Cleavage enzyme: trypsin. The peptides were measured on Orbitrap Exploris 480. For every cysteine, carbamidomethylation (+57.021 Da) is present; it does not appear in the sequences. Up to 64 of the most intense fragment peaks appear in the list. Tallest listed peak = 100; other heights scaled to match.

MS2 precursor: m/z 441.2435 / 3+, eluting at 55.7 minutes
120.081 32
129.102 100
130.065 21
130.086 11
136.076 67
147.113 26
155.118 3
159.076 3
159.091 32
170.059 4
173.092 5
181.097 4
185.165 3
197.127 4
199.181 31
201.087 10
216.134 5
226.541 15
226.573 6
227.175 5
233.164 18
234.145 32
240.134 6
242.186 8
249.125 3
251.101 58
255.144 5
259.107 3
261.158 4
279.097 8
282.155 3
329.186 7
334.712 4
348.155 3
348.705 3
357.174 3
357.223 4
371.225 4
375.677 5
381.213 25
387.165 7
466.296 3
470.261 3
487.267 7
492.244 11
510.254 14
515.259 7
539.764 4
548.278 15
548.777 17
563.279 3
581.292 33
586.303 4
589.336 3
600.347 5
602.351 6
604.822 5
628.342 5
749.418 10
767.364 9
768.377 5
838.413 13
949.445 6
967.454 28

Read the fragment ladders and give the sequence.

A precursor at m/z 441.2435 with charge 3+ means a neutral mass of 1320.709 Da.

The y ladder begins at 19.018 (water plus a proton) and is read from the C-terminus:
y1 147.113: +128.095 = K
y2 234.145: +87.032 = S
y3 381.213: +147.068 = F
y4 510.254: +129.041 = E
y5 581.292: +71.038 = A
y6 767.364: +186.072 = W
y7 838.413: +71.049 = A
y8 967.454: +129.041 = E
Between the last y ion and the whole peptide (MH+): 354.26 = a gap of unknown composition

What the steps support is [gap 354.26]EAWAEFSK; they leave the rest open.

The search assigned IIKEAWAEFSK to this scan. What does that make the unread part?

- IIK: calculated 354.263, observed 354.26
Its calculated mass is 1320.708 Da, and the precursor gives 1320.709.

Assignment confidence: very strong, 99%
Fragment ions:
  120.081 immonium F
  129.102 y1-H2O
  130.086 y1-NH3
  147.113 y1
  159.091 immonium W
  173.092 int(EA-CO)
  199.181 a2
  201.087 int(EA)
  216.134 y2-H2O
  227.175 b2
  234.145 y2
  242.186 int(IK)
  348.155 int(AEF)
  375.677 y6-NH3 2+
  381.213 y3
  387.165 int(EAW)
  466.296 b4-H2O
  492.244 y4-H2O
  510.254 y4
  515.259 int(KEAW)
  539.764 y9-NH3 2+
  548.278 y9 2+
  548.777 y9 2+ M+1
  563.279 y5-H2O
  581.292 y5
  604.822 y10 2+
  767.364 y6
  838.413 y7
  949.445 y8-H2O
  967.454 y8